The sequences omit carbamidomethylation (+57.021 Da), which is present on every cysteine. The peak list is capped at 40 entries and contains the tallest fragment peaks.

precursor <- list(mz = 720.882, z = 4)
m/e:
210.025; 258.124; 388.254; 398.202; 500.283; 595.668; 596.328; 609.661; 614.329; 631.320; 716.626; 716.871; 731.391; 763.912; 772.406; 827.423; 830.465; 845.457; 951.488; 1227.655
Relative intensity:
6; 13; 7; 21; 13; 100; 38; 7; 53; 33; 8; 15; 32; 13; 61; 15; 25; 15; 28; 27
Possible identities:
1. NTKDNTPAVIHYSIVPGDKVEVDVAAK | probable, 90%
Mods: none; Elemental formula: C127H206N34O42; Matched intensity: 45%; Backbone bonds with an ion: 7 of 26; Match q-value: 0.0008; Residues the ladder does not order: N1-I10, S13-V15, P16-K19, E21-D23, V24-K27
Fragment matches: {"614.329": "y12++", "731.391": "y7", "1227.655": "y12", "830.465": "y8", "398.202": "internal PGDK", "845.457": "y16++", "716.871": "parent-NH3++++ isotope", "827.423": "b15++", "763.912": "y15++", "716.626": "parent-NH3++++", "388.254": "y4", "609.661": "y17+++"}

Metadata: Species of origin: Pseudomonas putida KT2440. Recorded for this sample: strain: PaW85 (KT2440 isogenic); material: whole cells; genotype: rluA deletion; medium: M9 glucose + casamino acids; time: mid-log phase. The proteins underwent trypsin digestion. The experiment used LTQ Orbitrap XL as its mass spectrometer.